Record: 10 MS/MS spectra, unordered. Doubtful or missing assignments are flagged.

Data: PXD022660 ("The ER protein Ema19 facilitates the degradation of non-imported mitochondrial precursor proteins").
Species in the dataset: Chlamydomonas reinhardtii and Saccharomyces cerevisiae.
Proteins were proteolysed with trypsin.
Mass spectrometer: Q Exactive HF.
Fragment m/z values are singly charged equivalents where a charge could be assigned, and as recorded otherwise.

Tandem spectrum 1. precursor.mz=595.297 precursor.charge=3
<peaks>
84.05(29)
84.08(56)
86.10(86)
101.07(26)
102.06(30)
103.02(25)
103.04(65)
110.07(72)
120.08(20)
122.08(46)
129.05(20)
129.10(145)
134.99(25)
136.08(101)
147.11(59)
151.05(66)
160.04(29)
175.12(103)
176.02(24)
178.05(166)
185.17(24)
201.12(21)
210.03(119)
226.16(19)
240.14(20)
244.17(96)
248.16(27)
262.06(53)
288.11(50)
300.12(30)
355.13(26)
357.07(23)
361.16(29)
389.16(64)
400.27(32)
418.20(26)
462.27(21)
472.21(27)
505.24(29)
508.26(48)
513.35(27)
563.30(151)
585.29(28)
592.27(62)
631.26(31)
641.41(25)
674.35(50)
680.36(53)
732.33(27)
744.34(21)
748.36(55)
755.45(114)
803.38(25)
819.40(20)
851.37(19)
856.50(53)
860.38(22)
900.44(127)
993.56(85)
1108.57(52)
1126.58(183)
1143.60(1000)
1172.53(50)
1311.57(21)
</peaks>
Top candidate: unidentified

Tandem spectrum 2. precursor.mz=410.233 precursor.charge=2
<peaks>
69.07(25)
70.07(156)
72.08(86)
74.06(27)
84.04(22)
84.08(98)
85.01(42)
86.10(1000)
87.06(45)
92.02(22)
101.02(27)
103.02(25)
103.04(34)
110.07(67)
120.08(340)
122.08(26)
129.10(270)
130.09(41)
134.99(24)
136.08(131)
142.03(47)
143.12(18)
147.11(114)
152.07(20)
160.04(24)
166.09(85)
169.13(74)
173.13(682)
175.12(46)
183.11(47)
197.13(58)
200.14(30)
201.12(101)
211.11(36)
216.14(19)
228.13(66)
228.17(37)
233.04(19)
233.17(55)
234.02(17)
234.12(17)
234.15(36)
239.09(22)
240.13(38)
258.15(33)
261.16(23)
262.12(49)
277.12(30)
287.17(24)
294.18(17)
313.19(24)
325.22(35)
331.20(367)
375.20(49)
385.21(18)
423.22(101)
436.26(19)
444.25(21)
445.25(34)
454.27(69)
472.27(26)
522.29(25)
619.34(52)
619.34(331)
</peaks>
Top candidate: not identified

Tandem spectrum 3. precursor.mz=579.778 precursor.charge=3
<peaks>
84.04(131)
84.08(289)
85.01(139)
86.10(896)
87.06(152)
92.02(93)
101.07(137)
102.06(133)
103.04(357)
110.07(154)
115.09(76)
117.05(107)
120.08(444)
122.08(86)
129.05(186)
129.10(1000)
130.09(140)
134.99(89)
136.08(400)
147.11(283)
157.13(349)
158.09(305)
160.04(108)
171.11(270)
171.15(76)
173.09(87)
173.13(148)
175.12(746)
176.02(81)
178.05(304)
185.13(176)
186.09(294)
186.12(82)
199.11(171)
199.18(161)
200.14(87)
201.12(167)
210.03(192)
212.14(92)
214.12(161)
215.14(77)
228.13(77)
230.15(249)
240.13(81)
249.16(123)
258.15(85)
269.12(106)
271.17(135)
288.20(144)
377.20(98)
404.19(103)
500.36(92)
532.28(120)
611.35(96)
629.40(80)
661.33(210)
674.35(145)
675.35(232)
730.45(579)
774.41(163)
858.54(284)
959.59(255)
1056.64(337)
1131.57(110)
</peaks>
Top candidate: unassigned

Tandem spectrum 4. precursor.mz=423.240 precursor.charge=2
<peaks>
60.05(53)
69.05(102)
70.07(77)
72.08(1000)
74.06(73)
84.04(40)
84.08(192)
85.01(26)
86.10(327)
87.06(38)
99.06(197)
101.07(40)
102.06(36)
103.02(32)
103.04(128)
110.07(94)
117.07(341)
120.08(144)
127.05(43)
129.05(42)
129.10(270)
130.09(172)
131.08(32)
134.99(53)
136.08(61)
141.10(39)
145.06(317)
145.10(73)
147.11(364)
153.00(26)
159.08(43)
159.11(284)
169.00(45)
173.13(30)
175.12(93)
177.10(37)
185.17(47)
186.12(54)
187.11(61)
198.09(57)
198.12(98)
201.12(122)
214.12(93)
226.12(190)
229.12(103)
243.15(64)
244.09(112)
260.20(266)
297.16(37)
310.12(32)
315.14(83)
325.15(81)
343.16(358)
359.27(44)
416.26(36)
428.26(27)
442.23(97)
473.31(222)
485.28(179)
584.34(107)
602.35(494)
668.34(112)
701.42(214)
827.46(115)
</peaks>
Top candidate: GSVENVIK, good, 95%
Fragment matches: 147.11 y1+; 260.20 y2+; 359.27 y3+; 473.31 y4+; 602.35 y5+; 701.42 y6+; 145.06 b2+; 129.10 y1-H2O+; 130.09 y1-NH3+; 584.34 y5-H2O+; 127.05 b2-H2O+; 226.12 b3-H2O+; 117.07 a2+; 186.12 NV-CO internal; 201.12 VE-CO internal; 214.12 NV internal; 229.12 VE internal; 244.09 EN internal; 325.15 VEN-H2O internal; 343.16 VEN internal; 442.23 VENV internal; 60.05 Imm-S; 72.08 Imm-V; 84.04 Imm-E-H2O; 84.08 Imm-K-NH3; 86.10 Imm-L/I; 87.06 Imm-N; 102.06 Imm-E

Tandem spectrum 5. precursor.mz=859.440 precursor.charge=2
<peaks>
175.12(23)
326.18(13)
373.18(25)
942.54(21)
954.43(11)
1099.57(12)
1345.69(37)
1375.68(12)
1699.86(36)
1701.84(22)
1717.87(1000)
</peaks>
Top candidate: [+42.0106]-SSRPANNQGPPNLPAR, good, 90%
Fragment matches: 175.12 y1+; 1345.69 y13+; 373.18 b3+; 954.43 b9+; 1375.68 b13+; 326.18 y3-NH3+; 1717.87 p+

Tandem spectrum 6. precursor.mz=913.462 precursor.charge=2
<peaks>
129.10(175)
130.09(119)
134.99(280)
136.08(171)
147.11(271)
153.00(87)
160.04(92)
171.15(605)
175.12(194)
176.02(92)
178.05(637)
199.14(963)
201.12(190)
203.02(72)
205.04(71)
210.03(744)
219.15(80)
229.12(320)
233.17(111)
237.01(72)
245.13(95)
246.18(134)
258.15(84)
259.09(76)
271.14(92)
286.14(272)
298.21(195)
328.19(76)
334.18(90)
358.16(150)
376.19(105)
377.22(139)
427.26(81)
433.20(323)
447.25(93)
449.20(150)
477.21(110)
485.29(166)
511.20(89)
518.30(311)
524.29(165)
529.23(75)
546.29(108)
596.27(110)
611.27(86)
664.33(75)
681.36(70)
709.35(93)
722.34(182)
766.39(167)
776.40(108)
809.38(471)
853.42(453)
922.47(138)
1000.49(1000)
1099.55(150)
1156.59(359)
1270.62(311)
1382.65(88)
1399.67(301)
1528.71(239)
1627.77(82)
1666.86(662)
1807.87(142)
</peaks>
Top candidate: VVVEENGVFSNQFMVK, firm, 99%
Fragment matches: 147.11 y1+; 246.18 y2+; 377.22 y3+; 524.29 y4+; 766.39 y6+; 853.42 y7+; 1000.49 y8+; 1099.55 y9+; 1156.59 y10+; 1270.62 y11+; 1399.67 y12+; 1528.71 y13+; 1627.77 y14+; 199.14 b2+; 298.21 b3+; 427.26 b4+; 129.10 y1-H2O+; 130.09 y1-NH3+; 1382.65 y12-NH3+; 709.35 b7-H2O+; 171.15 a2+; 201.12 VE-CO internal; 229.12 VE internal; 259.09 EE internal; 271.14 NGV internal; 328.19 VVE internal; 334.18 VFS internal; 358.16 VEE internal; 477.21 FSNQ internal

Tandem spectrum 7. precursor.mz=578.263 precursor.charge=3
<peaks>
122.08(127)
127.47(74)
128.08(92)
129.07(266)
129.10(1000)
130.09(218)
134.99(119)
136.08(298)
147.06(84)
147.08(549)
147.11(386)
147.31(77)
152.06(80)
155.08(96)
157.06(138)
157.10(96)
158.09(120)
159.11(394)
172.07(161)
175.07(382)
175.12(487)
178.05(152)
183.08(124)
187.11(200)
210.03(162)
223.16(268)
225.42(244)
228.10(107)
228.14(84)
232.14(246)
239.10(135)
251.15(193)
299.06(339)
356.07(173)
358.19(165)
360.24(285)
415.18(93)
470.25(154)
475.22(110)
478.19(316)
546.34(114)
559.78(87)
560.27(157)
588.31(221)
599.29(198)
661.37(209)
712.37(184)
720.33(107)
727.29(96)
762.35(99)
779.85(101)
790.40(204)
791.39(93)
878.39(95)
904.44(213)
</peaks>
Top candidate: SSKATGGMSAKGGM[+15.9949]SM[+15.9949]GR, good, 90%
Fragment matches: 175.12 y1+; 232.14 y2+; 727.29 y7+; 175.07 b2+; 720.33 b8+; 158.09 y1-NH3+; 157.06 b2-H2O+; 147.08 a2+

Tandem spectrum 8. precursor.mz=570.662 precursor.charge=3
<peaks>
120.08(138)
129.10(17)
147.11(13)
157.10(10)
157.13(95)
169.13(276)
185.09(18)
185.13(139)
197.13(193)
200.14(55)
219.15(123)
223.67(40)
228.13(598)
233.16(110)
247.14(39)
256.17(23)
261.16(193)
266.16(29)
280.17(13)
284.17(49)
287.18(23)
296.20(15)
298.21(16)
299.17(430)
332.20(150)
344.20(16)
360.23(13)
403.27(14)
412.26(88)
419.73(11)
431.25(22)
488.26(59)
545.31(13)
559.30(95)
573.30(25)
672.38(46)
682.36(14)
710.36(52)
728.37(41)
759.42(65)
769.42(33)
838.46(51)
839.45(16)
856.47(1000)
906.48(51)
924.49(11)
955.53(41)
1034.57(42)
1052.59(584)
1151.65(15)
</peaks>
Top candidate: VQAFLVWERHRLR, good, 90%
Fragment matches: 1052.59 y7+; 1151.65 y8+; 228.13 b2+; 299.17 b3+; 1034.57 y7-H2O+; 759.42 b12-H2O++; 200.14 a2+; 332.20 AFL internal; 360.23 FLV internal; 120.08 Imm-F

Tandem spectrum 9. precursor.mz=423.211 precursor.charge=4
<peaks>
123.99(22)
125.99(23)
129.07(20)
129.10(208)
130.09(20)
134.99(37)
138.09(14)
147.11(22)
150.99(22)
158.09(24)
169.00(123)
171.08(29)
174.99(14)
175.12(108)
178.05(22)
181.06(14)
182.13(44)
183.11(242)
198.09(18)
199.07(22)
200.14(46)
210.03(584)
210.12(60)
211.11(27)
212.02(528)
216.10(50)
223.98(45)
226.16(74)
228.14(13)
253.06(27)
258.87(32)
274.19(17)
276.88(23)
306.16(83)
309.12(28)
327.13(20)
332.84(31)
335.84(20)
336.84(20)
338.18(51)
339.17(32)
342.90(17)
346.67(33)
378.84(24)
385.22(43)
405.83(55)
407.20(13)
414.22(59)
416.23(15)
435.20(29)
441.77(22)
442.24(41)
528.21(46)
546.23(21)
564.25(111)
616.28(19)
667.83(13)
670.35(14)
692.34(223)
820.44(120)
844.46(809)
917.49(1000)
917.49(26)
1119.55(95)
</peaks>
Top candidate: QVQSQSDPKKEEMR, firm, 99%
Fragment matches: 175.12 y1+; 306.16 y2+; 435.20 y3+; 564.25 y4+; 692.34 y5+; 346.67 y5++; 820.44 y6+; 917.49 y7+; 1119.55 y9+; 667.83 y11++; 228.14 b2+; 158.09 y1-NH3+; 546.23 y4-H2O+; 210.12 b2-H2O+; 211.11 b2-NH3+; 338.18 b3-H2O+; 339.17 b3-NH3+; 200.14 a2+

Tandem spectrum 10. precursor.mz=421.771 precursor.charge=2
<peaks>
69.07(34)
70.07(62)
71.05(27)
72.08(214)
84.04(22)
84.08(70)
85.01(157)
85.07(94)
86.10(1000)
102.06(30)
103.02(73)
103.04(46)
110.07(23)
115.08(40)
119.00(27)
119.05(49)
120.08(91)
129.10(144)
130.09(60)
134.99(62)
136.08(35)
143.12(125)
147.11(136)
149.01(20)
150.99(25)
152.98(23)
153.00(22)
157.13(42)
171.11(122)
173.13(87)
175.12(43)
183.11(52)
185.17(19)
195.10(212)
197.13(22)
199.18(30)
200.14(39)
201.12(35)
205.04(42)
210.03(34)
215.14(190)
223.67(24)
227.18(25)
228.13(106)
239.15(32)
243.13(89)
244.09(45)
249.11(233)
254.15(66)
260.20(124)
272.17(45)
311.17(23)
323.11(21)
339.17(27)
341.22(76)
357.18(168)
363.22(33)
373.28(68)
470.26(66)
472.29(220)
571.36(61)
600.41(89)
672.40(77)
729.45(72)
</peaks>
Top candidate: IENLILK, speculative, 35% / IENIIIK, speculative, 35% / IENLIIK, speculative, 20%
Fragment matches (top candidate): 147.11 y1+; 260.20 y2+; 373.28 y3+; 600.41 y5+; 729.45 y6+; 243.13 b2+; 357.18 b3+; 470.26 b4+; 129.10 y1-H2O+; 130.09 y1-NH3+; 339.17 b3-H2O+; 215.14 a2+; 341.22 NLI internal; 84.04 Imm-E-H2O; 84.08 Imm-K-NH3; 86.10 Imm-L/I; 102.06 Imm-E